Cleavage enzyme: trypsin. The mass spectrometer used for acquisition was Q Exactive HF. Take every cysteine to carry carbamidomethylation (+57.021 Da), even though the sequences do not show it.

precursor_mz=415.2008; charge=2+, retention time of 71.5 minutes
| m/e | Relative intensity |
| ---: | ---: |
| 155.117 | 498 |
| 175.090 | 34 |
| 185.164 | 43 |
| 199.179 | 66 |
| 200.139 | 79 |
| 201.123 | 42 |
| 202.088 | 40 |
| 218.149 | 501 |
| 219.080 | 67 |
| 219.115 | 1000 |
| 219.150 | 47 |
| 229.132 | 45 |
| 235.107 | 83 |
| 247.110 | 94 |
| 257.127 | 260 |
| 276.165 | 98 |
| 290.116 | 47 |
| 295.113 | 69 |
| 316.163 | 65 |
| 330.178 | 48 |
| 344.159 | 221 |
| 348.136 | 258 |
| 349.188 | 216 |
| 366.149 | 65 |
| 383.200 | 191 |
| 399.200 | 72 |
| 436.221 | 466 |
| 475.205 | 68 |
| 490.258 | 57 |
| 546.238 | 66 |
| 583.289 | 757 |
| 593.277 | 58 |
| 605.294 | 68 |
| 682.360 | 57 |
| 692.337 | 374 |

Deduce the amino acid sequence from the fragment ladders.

Precursor m/z 415.2008, charge 2+, neutral mass 828.387 Da.

The y series is read from the C-terminus and starts from water plus a proton (19.018):
y2 218.149: +199.131 = maybe A + K; order not shown
y3 349.188: +131.039 = M
y4 436.221: +87.033 = S
y5 583.289: +147.068 = F
y6 682.360: +99.071 = V
The whole peptide (MH+) lies 147.03 above the last y ion, matching M(+15.99)

Partial sequence: M(+15.99)VFSM[199.131].

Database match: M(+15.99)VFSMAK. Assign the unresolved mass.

AK weighs 199.132, for the gap of 199.131.
The whole peptide comes to 828.387 Da, against 828.387 measured.

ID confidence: very high
Explained peaks: 219.115 a2, 583.289 y5, 218.149 y2, 436.221 y4, 348.136 int(FSM-H2O), 349.188 y3, 383.200 prec-CH4SO++, 247.110 b2, 235.107 int(FS), 200.139 y2-H2O, 219.080 int(SM), 366.149 int(FSM), 682.360 y6, 330.178 b3-CH4SO, 290.116 int(SMA), 201.123 y2-NH3